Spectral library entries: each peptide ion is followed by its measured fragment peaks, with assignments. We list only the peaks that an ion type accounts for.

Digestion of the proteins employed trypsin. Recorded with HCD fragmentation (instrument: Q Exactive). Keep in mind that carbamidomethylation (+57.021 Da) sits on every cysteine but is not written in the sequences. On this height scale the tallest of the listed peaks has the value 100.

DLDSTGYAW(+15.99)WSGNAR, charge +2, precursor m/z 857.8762
136.08:57 [Y immonium]
175.12:67 [y1]
201.12:97 [a2]
229.12:55 [b2]
344.14:41 [b3]
417.22:25 [y4]
504.25:58 [y5]
690.33:76 [y6]
874.39:100 [y7-H2O]
892.40:75 [y7]
945.44:13 [y8-H2O]
963.44:98 [y8]
1183.53:86 [y10]
1284.57:32 [y11]
1371.61:21 [y12]
1486.64:16 [y13]
Certainty: 90%